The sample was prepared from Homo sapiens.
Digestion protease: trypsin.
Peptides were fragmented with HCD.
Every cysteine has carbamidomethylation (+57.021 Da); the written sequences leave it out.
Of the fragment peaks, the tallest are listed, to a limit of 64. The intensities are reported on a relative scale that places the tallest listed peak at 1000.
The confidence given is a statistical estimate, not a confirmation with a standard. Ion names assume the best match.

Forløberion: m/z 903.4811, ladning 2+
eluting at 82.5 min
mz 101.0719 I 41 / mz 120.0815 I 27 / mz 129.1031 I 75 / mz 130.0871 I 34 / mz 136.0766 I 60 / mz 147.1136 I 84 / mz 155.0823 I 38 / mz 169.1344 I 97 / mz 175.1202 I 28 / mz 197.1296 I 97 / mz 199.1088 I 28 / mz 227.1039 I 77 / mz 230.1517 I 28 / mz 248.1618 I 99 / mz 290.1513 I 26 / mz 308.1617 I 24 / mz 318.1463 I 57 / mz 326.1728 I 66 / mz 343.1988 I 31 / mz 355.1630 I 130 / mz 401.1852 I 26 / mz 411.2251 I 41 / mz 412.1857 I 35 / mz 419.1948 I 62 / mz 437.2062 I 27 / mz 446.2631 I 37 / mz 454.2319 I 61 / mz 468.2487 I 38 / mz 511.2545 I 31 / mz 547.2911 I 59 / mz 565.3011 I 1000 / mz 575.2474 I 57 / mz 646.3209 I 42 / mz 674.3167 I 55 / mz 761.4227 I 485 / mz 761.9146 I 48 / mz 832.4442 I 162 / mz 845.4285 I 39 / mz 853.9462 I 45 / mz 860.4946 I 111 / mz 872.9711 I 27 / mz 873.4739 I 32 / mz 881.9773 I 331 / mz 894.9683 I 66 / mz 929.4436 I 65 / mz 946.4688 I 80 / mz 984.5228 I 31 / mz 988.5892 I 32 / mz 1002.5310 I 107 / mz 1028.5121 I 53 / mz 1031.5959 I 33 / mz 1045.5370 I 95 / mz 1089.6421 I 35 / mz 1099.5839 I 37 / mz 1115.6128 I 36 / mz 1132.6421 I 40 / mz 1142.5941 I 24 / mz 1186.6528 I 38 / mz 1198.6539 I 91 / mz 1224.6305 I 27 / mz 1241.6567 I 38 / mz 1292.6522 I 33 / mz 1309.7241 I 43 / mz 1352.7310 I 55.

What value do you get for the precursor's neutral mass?
The m/z less the proton mass (1.00728), all multiplied by 2, is 1804.948 Da.

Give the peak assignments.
{"147.1136": "y1+ +K", "248.1618": "y2+ +T", "411.2251": "y3+ +Y", "468.2487": "y4+ +G", "565.3011": "y5+ +P", "761.4227": "y7+ +PV", "860.4946": "y8+ +V", "1031.5959": "y9+ +K(+43.01)", "1132.6421": "y10+ +T", "1352.7310": "y12+ +GY", "853.9462": "y15++ +PEQ", "197.1296": "b2+ +VP", "326.1728": "b3+ +E", "454.2319": "b4+ +Q", "511.2545": "b5+ +G", "674.3167": "b6+ +Y", "946.4688": "b8+ +TK(+43.01)", "1045.5370": "b9+ +V", "1142.5941": "b10+ +P", "1241.6567": "b11+ +V", "129.1031": "y1-H2O+", "130.0871": "y1-NH3+", "230.1517": "y2-H2O+", "547.2911": "y5-H2O+", "1115.6128": "y10-NH3+", "845.4285": "y15-NH3++", "308.1617": "b3-H2O+", "437.2062": "b4-NH3+", "929.4436": "b8-NH3+", "1028.5121": "b9-NH3+", "1224.6305": "b11-NH3+", "169.1344": "a2+", "646.3209": "a6+", "894.9683": "prec-NH3++", "155.0823": "internal PG", "199.1088": "internal PE-CO", "227.1039": "internal PE", "318.1463": "internal PGY", "355.1630": "internal PEQ", "412.1857": "internal PEQG", "419.1948": "internal PGYT", "575.2474": "internal PEQGY", "101.0719": "imm. Q", "136.0766": "imm. Y"}

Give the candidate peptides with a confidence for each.
VPEQGYTK(+43.01)VPVPGYTK 99%

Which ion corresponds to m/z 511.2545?
It is b5+ at m/z 511.2545: the first 5 residues (VPEQG), charge 1+.

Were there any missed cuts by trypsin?
There are none.